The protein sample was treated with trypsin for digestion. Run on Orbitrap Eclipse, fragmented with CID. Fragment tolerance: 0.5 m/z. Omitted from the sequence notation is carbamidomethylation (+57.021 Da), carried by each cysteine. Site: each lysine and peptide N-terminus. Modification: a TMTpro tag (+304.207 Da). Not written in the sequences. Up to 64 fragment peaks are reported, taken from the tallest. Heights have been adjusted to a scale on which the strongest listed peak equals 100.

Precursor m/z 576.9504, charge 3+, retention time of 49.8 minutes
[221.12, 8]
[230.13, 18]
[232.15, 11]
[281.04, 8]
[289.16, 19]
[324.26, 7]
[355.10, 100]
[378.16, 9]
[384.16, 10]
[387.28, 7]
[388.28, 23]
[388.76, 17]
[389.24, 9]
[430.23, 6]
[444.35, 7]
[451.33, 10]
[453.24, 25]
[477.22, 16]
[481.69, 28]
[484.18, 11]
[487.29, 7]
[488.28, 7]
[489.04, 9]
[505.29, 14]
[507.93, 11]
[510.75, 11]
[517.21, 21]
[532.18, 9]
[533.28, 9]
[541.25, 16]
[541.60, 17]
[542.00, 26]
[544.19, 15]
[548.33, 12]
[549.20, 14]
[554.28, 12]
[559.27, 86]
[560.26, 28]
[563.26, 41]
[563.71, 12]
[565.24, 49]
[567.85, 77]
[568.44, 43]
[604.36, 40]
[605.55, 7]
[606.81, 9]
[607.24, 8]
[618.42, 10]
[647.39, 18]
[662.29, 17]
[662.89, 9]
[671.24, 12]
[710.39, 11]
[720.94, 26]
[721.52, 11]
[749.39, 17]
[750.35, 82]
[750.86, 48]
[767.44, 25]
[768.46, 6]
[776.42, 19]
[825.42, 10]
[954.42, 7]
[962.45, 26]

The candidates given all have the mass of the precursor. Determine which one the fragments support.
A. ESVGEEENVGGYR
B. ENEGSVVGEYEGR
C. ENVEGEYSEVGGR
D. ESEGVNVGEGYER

ENVEGEYSEVGGR (C). For the b and y ions, the match counts are 1 for A, 3 for B, 13 for C and 2 for D.

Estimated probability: 99%
Ions assigned:
y2	232.15
y3	289.16
b3++	324.26
y7++	384.16
y4	388.28
y9++	477.22
b6++	481.69
y5	517.21
y10++	542.00
b2	548.33
b7-H2O++	554.28
b7++	563.26
y6	604.36
y6 M+1	605.55
b8++	606.81
b3	647.39
b9-H2O++	662.29
b9++	671.24
b10++	720.94
b11++ or y7-H2O	749.39
y7	767.44
y7 M+1	768.46
b4	776.42
b6	962.45